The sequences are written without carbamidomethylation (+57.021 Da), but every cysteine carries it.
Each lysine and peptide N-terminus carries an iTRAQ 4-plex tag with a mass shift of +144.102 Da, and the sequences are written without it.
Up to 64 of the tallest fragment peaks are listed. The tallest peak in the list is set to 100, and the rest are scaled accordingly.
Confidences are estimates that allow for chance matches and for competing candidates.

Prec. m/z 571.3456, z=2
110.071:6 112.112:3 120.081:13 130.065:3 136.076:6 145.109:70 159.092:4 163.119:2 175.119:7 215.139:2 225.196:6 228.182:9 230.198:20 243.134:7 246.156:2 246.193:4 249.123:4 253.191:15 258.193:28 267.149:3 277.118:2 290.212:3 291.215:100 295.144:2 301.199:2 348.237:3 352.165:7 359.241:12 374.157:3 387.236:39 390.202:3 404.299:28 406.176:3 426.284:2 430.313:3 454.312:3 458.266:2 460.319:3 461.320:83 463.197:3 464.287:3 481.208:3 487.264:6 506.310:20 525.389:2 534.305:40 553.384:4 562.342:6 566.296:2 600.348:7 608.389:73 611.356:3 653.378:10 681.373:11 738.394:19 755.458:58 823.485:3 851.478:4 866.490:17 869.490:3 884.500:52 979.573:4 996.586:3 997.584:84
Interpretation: LEFFGLK [99%]
Formula: C51[13C]6H88N10[15N]2O12 | Theoretical neutral mass: 1140.6787 Da | Precursor mass error: -1.8 ppm | Share of listed intensity explained: 76% | Neutral mass: 1140.677 Da | Residues whose order the peaks leave open: none
Peak assignments: imm F = 120.08, intact tag = 145.11, a1 = 230.20, int EF-CO = 249.12, b1 = 258.19, int FF-CO = 267.15, int EF = 277.12, y1 = 291.22, int FF = 295.14, int FFG = 352.17, a2 = 359.24, b2 = 387.24, y2 = 404.30, y3 = 461.32, int EFFG = 481.21, a3 = 506.31, b3 = 534.31, precursor-H2O++ = 562.34, y4 = 608.39, a4 = 653.38, b4 = 681.37, b5 = 738.39, y5 = 755.46, a6 = 823.49, b6 = 851.48, y6-H2O = 866.49, y6 = 884.50

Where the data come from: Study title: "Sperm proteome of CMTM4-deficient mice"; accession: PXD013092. Species sampled: Mus musculus. Recorded for this sample: material: sperm; itraq mix: Cmtm4 knockout and wild type. enzyme=trypsin. For these measurements the instrument was Q Exactive.